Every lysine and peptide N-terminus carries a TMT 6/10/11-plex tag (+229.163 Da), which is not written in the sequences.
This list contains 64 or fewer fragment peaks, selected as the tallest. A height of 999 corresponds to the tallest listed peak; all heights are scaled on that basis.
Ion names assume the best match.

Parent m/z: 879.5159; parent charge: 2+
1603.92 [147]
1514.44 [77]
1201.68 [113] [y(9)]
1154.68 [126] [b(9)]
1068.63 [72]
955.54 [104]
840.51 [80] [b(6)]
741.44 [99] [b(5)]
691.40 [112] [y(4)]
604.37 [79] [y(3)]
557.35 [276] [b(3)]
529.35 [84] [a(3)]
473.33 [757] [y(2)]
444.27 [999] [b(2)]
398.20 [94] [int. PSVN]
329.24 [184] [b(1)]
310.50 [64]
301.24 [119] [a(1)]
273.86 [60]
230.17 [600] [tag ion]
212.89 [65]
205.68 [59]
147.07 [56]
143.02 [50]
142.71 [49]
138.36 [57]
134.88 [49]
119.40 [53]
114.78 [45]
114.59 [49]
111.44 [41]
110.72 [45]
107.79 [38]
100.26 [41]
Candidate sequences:
1. VDLPSVNLSMPK, very strong
Calculated monoisotopic mass: 1757.0163 Da
Matched intensity: 75%
Cleavages seen: 8 of 11
Species: Canis lupus
Residues whose order the peaks leave open: P4-S5, N7-L8, P11-K12

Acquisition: The sample material stems from Canis lupus familiaris. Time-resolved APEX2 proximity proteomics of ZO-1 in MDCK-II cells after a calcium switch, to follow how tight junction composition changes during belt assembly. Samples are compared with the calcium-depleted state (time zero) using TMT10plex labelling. Recorded for this sample: strain: MDCK-II. The digesting enzyme was trypsin. Instrument | Orbitrap Fusion Lumos.